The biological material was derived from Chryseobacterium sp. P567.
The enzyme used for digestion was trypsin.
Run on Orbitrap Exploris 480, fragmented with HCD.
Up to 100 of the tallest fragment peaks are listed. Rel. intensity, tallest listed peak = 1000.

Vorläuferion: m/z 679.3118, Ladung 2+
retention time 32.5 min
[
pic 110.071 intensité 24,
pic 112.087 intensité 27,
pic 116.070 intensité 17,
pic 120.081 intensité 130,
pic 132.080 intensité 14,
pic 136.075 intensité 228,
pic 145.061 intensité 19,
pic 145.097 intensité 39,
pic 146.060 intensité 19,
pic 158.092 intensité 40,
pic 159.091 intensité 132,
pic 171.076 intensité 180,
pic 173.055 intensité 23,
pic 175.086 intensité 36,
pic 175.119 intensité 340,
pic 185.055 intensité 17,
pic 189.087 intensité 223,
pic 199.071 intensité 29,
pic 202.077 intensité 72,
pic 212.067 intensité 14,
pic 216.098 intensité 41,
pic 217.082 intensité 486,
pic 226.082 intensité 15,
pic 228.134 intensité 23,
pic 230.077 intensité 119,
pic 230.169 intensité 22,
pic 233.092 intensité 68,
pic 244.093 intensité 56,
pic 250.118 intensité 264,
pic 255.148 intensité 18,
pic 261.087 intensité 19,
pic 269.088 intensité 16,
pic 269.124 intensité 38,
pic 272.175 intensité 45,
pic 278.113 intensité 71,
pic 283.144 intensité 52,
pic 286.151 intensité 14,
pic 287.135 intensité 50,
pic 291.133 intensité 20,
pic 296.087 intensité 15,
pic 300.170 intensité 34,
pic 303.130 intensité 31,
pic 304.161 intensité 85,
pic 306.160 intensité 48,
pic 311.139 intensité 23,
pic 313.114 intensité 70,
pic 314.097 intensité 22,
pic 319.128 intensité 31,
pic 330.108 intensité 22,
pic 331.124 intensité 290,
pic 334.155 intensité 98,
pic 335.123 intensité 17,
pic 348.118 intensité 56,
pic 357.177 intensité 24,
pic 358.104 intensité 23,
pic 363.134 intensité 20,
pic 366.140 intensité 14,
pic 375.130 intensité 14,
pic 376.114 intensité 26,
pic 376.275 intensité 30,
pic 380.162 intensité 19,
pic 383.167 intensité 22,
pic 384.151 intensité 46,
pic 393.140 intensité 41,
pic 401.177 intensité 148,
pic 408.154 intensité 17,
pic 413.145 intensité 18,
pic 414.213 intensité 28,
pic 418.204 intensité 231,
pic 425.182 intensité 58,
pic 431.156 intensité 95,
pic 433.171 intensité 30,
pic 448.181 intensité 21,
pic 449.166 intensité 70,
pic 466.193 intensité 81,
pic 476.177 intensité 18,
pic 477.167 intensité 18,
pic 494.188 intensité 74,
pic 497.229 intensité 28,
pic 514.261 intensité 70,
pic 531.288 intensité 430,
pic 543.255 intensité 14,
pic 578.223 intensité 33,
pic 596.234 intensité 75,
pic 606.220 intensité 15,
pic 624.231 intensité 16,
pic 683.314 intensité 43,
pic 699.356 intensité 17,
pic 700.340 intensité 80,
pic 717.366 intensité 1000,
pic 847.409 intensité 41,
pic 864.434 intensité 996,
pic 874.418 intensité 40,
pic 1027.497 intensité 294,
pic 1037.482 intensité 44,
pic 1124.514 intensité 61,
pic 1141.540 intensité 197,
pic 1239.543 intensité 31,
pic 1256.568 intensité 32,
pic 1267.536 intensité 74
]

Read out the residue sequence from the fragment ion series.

Precursor (2+) at m/z 679.3118: neutral mass 1356.609 Da.

From a start of water plus a proton (19.018), the y ions read from the C-terminal end:
y1 175.119: +156.101 = R
y2 304.161: +129.042 = E
y3 418.204: +114.043 = N
y4 531.288: +113.084 = L/I
y5 717.366: +186.078 = W
y6 864.434: +147.068 = F
y7 1027.497: +163.063 = Y
y8 1141.540: +114.043 = N
y9 1256.568: +115.028 = D
MH+ exceeds the last y ion by 101.05, corresponding to T

The b ladder begins at 1.007 (a proton) and is read from the N-terminus:
b2 217.082: +216.075 = a gap that could be D + T, or E + S
b3 331.124: +114.042 = N
b4 494.188: +163.064 = Y

Peptide: TDNYFWLNER | calculated mass: 1356.610 Da. The steps do not tell L from I, so the letters chosen there are not shown by the ladders.

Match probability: 0.99
Fragment assignments: 175.119 y1 +R, 304.161 y2 +E, 418.204 y3 +N, 531.288 y4 +L, 717.366 y5 +W, 864.434 y6 +F, 1027.497 y7 +Y, 1141.540 y8 +N, 1256.568 y9 +D, 217.082 b2 +TD, 331.124 b3 +N, 494.188 b4 +Y, 158.092 y1-NH3, 286.151 y2-H2O, 287.135 y2-NH3, 401.177 y3-NH3, 699.356 y5-H2O, 700.340 y5-NH3, 847.409 y6-NH3, 1124.514 y8-NH3, 1239.543 y9-NH3, 199.071 b2-H2O, 313.114 b3-H2O, 314.097 b3-NH3, 476.177 b4-H2O, 624.231 b5-NH3, 189.087 a2, 303.130 a3, 466.193 a4, 216.098 internal NE-CO, 226.082 internal NE-H2O, 228.134 internal LN, 230.077 internal DN, 244.093 internal NE, 250.118 internal NY-CO, 272.175 internal WL-CO, 278.113 internal NY, 283.144 internal YF-CO, 300.170 internal WL, 306.160 internal FW-CO, 311.139 internal YF, 334.155 internal FW, 357.177 internal LNE, 393.140 internal DNY, 414.213 internal WLN, 425.182 internal NYF, 543.255 internal WLNE, 112.087 R-NH3 immonium, 120.081 F immonium, 136.075 Y immonium, 159.091 W immonium